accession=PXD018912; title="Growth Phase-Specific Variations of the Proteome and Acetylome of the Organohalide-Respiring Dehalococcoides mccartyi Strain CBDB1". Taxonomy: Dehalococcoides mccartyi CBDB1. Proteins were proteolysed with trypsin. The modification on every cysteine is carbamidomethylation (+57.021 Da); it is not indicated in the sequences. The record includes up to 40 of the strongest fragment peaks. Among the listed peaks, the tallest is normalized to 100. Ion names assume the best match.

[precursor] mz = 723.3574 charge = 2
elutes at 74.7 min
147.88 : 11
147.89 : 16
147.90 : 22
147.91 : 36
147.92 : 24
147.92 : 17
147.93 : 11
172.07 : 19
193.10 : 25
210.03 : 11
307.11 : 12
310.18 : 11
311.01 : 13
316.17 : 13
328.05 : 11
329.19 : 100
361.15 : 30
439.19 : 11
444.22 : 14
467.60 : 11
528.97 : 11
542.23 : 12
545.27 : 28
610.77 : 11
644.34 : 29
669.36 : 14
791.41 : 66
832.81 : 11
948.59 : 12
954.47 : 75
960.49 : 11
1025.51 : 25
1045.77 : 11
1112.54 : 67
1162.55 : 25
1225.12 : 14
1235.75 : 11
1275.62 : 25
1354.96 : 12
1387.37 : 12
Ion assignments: 193.10 -> a2; 316.17 -> b3-18; 329.19 -> y3; 444.22 -> y4; 545.27 -> y5; 644.34 -> y6; 791.41 -> y7; 954.47 -> y8; 1025.51 -> y9; 1112.54 -> y10
Best candidate: GYISAYFVTDPGR, high, 99%
Modifications: none | Elemental formula: C67H96N16O20 | Mass error: +1.1 ppm | Share of listed intensity explained: 49% | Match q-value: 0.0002 | Precursor neutral mass: 1444.700 Da | Order taken from the database: G1-I3, P11-R13